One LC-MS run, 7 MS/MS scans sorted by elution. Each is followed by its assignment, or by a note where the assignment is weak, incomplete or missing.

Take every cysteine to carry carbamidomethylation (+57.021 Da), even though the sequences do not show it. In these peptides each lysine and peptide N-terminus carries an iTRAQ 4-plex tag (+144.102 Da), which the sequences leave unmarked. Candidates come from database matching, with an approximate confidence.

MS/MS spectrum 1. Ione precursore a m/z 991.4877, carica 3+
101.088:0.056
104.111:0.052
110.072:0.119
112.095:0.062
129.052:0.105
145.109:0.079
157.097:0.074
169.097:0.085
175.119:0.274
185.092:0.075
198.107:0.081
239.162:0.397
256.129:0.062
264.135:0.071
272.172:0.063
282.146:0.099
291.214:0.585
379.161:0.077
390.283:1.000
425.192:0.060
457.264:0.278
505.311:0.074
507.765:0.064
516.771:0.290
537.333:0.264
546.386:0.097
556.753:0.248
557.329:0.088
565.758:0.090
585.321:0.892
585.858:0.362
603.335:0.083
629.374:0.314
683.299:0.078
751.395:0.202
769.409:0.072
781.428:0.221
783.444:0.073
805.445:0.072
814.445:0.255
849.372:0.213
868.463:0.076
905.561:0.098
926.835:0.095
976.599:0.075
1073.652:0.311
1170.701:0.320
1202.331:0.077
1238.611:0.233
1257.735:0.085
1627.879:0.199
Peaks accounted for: y1 291.21; y2 390.28; y3 505.31; y5 905.56; y6 976.60; y7 1073.65; y7²⁺ 537.33; y8 1170.70; y8²⁺ 585.86; y9 1257.74; y9²⁺ 629.37; y13 1627.88; y13²⁺ 814.45; b4 683.30; y13-H2O²⁺ 805.45; b3-H3PO4 457.26; b4-H3PO4 585.32; b6-H3PO4 849.37; b6-H3PO4²⁺ 425.19; internal SP-CO 157.10; internal PA 169.10; internal SP 185.09; internal PAS 256.13; internal SPP-H2O 264.14; internal SPP 282.15; internal PPAKQD 781.43; internal PAKQDV 783.44; intact tag 145.11
Top candidate: RSS[Phospho]QPS[Phospho]PTTVPASDSPPAKQDVK
ID confidence: weak
Not ruled out: RS[Phospho]SQPS[Phospho]PTTVPASDSPPAKQDVK, very weak

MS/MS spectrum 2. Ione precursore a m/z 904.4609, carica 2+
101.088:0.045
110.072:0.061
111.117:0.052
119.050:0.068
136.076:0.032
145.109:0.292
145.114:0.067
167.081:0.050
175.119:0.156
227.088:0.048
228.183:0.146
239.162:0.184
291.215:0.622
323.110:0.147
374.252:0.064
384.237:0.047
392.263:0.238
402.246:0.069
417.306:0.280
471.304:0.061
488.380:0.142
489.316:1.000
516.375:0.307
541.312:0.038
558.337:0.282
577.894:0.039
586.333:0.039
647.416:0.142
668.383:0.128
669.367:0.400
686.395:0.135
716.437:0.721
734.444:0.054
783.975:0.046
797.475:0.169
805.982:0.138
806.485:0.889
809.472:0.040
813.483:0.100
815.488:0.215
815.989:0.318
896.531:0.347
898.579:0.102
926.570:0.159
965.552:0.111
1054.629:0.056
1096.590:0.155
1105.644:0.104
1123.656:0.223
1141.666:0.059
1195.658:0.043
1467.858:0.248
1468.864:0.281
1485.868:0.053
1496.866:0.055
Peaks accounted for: y1 291.22; y2 392.26; y3 489.32; b1 417.31; b2 516.38; b3 647.42; y2-H2O 374.25; y3-H2O 471.30; y4-H3PO4 558.34; y5-H3PO4 686.40; y7-H3PO4 896.53; b4-H3PO4 716.44; b5-H3PO4 813.48; b6-H3PO4 926.57; b7-H3PO4 1054.63; a2 488.38; intact tag 145.11
Top candidate: KVMS[Phospho]PLQS[Phospho]PTK
ID confidence: very strong
Not ruled out: none close
Backbone bonds with an ion: 6 of 10 | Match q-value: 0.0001

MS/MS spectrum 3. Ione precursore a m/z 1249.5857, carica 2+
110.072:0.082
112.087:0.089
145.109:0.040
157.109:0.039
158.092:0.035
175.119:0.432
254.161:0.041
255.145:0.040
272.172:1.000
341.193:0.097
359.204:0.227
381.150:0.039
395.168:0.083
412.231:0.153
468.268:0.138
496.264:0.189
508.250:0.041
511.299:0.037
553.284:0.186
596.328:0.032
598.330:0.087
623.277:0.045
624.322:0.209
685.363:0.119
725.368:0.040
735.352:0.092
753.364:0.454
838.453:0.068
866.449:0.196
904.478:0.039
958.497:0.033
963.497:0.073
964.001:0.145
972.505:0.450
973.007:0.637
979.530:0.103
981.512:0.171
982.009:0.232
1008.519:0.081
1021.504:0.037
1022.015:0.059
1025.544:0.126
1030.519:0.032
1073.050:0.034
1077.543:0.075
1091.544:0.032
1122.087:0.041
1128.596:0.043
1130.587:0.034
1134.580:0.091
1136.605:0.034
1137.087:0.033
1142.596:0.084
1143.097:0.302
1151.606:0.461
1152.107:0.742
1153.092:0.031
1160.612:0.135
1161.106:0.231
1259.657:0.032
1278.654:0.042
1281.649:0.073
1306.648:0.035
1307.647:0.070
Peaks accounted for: y1 175.12; y2 272.17; b2 359.20; b3 496.26; b4 553.28; b5 624.32; b6 753.36; b7 866.45; b8 979.53; y1-H2O 157.11; y1-NH3 158.09; y2-H2O 254.16; y2-NH3 255.15; y4-H3PO4 412.23; y5-H3PO4 511.30; y6-H3PO4 598.33; y7-H3PO4 685.36; y10-H3PO4 1025.54; b2-H2O 341.19; b6-H2O 735.35; b18-H3PO4²⁺ 981.51; b18-H2O²⁺ 1021.50; a3 468.27; a5 596.33; a6 725.37; a7 838.45; internal DHGA 381.15; internal HGAE 395.17; immonium H 110.07; immonium R-NH3 112.09; intact tag 145.11; b18-H3PO4²⁺ 13C 982.01; b18-H2O²⁺ 13C 1022.02
Top candidate: VDHGAEIITQS[Phospho]PSRSSVAS[Phospho]PR
ID confidence: moderate
Not ruled out: VDHGAEIIT[Phospho]QSPSRSSVAS[Phospho]PR, very weak; VDHGAEIITQSPS[Phospho]RSSVAS[Phospho]PR, very weak

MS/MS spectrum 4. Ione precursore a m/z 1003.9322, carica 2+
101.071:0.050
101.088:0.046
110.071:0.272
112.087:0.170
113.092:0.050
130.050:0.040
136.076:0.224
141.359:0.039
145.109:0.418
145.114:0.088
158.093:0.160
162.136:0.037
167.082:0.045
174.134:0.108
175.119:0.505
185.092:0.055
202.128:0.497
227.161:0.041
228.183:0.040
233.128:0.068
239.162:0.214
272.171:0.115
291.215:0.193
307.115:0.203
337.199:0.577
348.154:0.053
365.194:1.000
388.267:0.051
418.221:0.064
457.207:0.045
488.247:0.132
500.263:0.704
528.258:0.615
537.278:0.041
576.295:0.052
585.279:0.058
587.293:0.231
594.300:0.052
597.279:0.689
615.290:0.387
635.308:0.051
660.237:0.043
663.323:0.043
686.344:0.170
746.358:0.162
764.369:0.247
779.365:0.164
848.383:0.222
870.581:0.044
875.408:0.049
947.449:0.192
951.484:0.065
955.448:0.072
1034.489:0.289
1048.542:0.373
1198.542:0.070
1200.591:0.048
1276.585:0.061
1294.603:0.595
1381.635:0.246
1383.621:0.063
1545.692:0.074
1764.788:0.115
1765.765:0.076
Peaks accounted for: y1 175.12; y7 635.31; y9 779.37; b1 202.13; b2 365.19; b3 528.26; b4 615.29; b6 875.41; y1-NH3 158.09; y10-H3PO4 848.38; y11-H3PO4 947.45; y12-H3PO4 1034.49; y14-H3PO4 1294.60; y15-H3PO4 1381.64; b4-H2O 597.28; a1 174.13; a2 337.20; a3 500.26; a4 587.29; internal SP-H2O 167.08; internal SP 185.09; internal YSP 348.15; immonium R-NH3 112.09; immonium Y 136.08; intact tag 145.11
Top candidate: GYYSPYSVS[Phospho]GSGSTAGSR
ID confidence: strong
Not ruled out: none close
Backbone bonds with an ion: 8 of 17

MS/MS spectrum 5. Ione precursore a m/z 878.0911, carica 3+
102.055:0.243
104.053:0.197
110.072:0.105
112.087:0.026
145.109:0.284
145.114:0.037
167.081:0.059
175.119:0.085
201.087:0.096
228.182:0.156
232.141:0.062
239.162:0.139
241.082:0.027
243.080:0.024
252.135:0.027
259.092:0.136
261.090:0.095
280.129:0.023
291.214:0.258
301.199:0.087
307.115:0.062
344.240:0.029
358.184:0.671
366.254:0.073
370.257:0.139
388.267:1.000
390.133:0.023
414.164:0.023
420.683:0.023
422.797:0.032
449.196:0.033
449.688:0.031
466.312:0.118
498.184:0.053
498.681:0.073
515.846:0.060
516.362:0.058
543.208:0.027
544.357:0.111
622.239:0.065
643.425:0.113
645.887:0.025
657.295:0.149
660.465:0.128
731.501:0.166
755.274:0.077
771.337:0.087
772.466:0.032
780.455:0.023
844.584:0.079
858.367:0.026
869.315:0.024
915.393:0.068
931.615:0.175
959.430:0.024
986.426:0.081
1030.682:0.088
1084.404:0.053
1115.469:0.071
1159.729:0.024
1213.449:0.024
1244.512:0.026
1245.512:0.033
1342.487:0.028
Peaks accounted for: y1 291.21; y2 388.27; y3 660.47; y4 731.50; y4²⁺ 366.25; y5 844.58; y5²⁺ 422.80; y6 931.62; y6²⁺ 466.31; y7 1030.68; y7²⁺ 515.85; y8 1159.73; y9²⁺ 645.89; b1 232.14; b6 755.27; b7 869.32; b10 1084.40; b11 1213.45; b12 1342.49; y2-H2O 370.26; b3-H3PO4 358.18; b5-H2O 622.24; b6-H3PO4 657.30; b7-H3PO4 771.34; b8-H3PO4 858.37; b9-H3PO4 915.39; b10-H3PO4 986.43; b11-H3PO4 1115.47; b12-H3PO4 1244.51; internal AE 201.09; internal EE-H2O 241.08; internal EM-H2O 243.08; internal EE 259.09; internal EM 261.09; internal AK 344.24; internal EEM 390.13; internal PSDN 414.16; internal SLAK 544.36; immonium E 102.06; immonium M 104.05; intact tag 145.11; b12-H3PO4 13C 1245.51
Top candidate: SGS[Phospho]PSDNSGAEEMEVSLAKPK
ID confidence: very strong
Not ruled out: none close
Backbone bonds with an ion: 14 of 20 | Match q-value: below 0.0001

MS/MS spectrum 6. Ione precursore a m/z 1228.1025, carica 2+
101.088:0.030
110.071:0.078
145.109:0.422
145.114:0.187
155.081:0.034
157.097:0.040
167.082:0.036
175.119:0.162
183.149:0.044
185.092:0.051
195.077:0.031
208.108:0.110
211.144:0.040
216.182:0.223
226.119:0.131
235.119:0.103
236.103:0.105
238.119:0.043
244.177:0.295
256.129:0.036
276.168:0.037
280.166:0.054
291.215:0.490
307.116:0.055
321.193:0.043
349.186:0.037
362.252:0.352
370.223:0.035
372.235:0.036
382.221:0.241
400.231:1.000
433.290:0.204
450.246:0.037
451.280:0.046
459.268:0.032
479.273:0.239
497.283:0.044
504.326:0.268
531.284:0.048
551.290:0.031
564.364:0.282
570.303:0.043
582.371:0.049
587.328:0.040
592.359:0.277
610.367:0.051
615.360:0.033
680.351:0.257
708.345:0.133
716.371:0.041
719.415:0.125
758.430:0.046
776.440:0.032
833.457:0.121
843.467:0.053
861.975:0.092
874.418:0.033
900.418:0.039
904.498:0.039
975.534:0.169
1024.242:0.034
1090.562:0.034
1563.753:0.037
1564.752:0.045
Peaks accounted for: y1 291.22; y2 362.25; y3 433.29; y4 504.33; y6 719.42; y7 833.46; y8 904.50; y9 975.53; y10 1090.56; y15 1563.75; y17²⁺ 874.42; b1 244.18; b5 708.35; y5-NH3 615.36; b3-H3PO4 400.23; b4-H3PO4 497.28; b5-H3PO4 610.37; a1 216.18; a5 680.35; internal PS-CO 157.10; internal PS-H2O 167.08; internal PL-CO 183.15; internal PS 185.09; internal PL 211.14; internal PSA-H2O 238.12; internal PSA 256.13; intact tag 145.11; y15 13C 1564.75
Top candidate: VSS[Phospho]PLPSPSAMSDAANSQAAAK
ID confidence: strong
Not ruled out: VS[Phospho]SPLPSPSAMSDAANSQAAAK, very weak
Backbone bonds with an ion: 12 of 21

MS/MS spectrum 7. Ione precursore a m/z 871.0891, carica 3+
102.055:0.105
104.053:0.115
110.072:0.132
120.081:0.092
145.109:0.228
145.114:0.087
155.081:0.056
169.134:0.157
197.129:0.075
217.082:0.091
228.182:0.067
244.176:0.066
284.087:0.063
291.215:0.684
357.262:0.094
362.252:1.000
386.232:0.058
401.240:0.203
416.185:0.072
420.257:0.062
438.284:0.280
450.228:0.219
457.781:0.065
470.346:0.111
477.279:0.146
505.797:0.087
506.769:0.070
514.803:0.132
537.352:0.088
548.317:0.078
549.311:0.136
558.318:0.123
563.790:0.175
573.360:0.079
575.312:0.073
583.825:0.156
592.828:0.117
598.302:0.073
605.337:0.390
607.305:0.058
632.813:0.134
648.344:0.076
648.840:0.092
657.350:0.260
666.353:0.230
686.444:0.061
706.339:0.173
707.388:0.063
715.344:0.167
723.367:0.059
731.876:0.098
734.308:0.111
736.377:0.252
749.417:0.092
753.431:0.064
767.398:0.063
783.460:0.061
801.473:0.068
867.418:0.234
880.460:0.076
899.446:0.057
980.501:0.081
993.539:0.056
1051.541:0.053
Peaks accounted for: y1 291.22; y2 362.25; y3 477.28; y4 548.32; y5 605.34; y6 736.38; y7 867.42; y8 980.50; y9 1051.54; b5 899.45; b5²⁺ 450.23; b6²⁺ 506.77; b7²⁺ 563.79; b8²⁺ 607.31; b10²⁺ 715.34; b3-H3PO4 573.36; b4-H3PO4 686.44; b4-NH3 767.40; b5-H3PO4 801.47; b5-H3PO4²⁺ 401.24; b6-H3PO4²⁺ 457.78; b7-H3PO4²⁺ 514.80; b8-H3PO4²⁺ 558.32; b8-H2O²⁺ 598.30; b10-H3PO4²⁺ 666.35; b10-H2O²⁺ 706.34; b11-H3PO4²⁺ 731.88; internal SE 217.08; immonium E 102.06; immonium M 104.05; intact tag 145.11
Top candidate: KSS[Phospho]LDLNSSEMAIMMGADAK
ID confidence: moderate
Not ruled out: KS[Phospho]SLDLNSSEMAIMMGADAK, very weak

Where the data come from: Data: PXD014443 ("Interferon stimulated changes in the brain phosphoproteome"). The material is from Mus musculus. The sample: material: primary astrocytes; extract: singly phosphorylated peptides; fraction: 2. Digest: trypsin. Mass spectrometer used: Q Exactive.